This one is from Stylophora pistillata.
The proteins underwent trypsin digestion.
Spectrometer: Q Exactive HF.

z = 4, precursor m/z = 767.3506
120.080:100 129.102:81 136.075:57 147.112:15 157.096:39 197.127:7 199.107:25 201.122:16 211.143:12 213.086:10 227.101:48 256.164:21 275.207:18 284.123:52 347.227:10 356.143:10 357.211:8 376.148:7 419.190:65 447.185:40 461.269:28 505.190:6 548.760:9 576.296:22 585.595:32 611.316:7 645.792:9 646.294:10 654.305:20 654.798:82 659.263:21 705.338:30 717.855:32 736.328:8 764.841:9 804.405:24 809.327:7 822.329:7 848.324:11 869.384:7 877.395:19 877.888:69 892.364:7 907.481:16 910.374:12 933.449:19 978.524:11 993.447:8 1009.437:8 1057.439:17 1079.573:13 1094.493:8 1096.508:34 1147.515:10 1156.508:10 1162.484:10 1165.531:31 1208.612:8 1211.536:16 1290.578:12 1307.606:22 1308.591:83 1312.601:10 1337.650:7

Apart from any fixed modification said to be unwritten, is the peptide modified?
Yes: deamidation on N18.

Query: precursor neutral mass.
3065.373 Da = 4 × (m/z − 1.00728).

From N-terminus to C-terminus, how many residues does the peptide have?
The peptide has 27 residues.

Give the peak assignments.
120.08  imm. F
129.10  a2
136.08  imm. Y
147.11  y1
157.10  b2
199.11  int PE-CO
201.12  int VT
213.09  int PN[Deamidated]
227.10  int PE
256.16  b3
275.21  y2
284.12  int PEG
357.21  b4
376.15  int YPN[Deamidated]
447.19  int PEGY
461.27  y4
505.19  int PN[Deamidated]YE
548.76  y9++
576.30  y5
585.60  y15+++
645.79  y11-H2O++
646.29  y11-H2O++ iso1
654.80  y11++
659.26  int PEGYPN[Deamidated]
705.34  y6
736.33  y12++
764.84  y13++
804.41  y7
877.89  y15++
933.45  y8
993.45  b9
1094.49  b10
1096.51  y9
1147.52  b11-H2O
1165.53  b11
1211.54  y10
1290.58  y11-H2O
1308.59  y11
1312.60  b12

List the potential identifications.
GVVTDDDKYTAFPEGYPN[Deamidated]YEVEDGEKK
Estimated probability: 99%
Could also be: nothing close

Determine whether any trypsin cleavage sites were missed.
2; cleavage was missed after K8 and K26.

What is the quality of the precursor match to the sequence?
The theoretical value, m/z 767.3489, yields a relative error of +2.2 ppm.

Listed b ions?
b2, b3, b4, b9, b10, b11 and b12.

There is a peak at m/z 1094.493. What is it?
Ion: b10. m/z: 1094.493. Corresponds to the first 10 residues (GVVTDDDKYT), charge 1+.